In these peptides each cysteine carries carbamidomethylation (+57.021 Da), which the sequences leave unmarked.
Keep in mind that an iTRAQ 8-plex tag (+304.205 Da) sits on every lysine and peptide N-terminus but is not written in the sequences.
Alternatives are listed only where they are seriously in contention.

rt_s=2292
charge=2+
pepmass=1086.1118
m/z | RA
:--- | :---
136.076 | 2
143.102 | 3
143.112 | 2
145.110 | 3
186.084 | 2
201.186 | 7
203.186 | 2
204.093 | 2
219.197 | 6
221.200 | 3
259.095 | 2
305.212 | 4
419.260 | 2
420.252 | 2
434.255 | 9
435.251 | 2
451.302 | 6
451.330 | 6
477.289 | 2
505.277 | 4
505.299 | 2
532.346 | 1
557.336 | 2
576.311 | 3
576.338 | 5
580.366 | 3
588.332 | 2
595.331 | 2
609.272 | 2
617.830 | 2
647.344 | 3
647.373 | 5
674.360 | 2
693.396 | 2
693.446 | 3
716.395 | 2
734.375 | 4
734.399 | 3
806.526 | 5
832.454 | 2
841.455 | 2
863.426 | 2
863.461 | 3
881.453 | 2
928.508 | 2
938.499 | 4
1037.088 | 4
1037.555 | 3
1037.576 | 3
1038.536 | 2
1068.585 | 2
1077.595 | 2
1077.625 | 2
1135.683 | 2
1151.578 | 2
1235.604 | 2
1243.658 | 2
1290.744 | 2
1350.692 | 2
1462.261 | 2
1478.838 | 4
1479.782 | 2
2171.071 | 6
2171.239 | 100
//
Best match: EAAASFGVNTILLEK (prob. 0.99)
Monoisotopic mass: 2170.2459 Da; Mass error: -17.0 ppm; Bonds covered: 12 of 14; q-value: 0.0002; Species: Arachis hypogaea; Precursor neutral mass: 2170.209 Da
Peak identities: 434.255 is b1 | 806.526 is y4 | 647.373 is b4 | 576.338 is b3 | 305.212 is whole tag | 938.499 is b7 | 1478.838 is b12 | 580.366 is y2 | 693.446 is y3 | 1037.555 is b8 | 863.461 is b6-H2O | 734.399 is b5 | 716.395 is b5-H2O | 1235.604 is b10-NH3 | 505.299 is b2 | 1077.625 is parent-NH3^2 | 1151.578 is b9 | 477.289 is a2 | 881.453 is b6

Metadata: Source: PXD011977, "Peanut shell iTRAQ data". Organism: Arachis hypogaea. Sample details: run type: fraction series; material: shell; extract: high-pH reversed-phase peptide fraction; itraq channels: mixed treatment conditions. Cleavage enzyme: trypsin. Mass spectrometer: TripleTOF 5600.